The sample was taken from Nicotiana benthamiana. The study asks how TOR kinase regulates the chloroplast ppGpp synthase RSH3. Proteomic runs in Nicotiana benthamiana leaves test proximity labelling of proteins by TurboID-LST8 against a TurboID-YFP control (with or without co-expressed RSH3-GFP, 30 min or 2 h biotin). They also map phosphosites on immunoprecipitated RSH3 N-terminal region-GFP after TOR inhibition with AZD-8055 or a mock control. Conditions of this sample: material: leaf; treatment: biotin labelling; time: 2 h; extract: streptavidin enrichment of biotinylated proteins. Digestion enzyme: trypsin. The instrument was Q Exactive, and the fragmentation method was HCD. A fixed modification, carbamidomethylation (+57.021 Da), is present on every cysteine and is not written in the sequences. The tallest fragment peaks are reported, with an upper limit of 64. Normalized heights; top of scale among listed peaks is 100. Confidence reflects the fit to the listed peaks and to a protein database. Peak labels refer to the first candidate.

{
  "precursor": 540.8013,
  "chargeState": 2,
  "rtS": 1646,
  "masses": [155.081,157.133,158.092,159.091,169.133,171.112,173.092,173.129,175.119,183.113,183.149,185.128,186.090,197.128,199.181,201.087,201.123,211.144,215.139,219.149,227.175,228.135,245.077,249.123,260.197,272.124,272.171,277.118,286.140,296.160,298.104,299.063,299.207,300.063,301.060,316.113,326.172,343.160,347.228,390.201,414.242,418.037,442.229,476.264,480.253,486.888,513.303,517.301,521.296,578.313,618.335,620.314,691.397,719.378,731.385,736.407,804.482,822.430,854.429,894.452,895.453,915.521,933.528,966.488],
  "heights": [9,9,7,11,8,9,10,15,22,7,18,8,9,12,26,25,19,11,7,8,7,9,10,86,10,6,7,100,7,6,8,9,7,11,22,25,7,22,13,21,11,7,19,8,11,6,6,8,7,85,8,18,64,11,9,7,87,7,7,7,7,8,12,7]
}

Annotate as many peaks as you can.
y2 260.197
y3 347.228
y5 521.296
y6 578.313
y7 691.397
y8 804.482
y9 933.528
b2 277.118
b3 390.201
y9-H2O 915.521
a2 249.123
int IG 171.112
int SI-CO 173.129
int SI-H2O 183.113
int LI-CO 199.181
int SI 201.123
int LI 227.175

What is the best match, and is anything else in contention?
FELIGSSSIK
Confidence: 99%
Alternatives: n/a

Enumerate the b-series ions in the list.
b2 and b3.

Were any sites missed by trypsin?
None.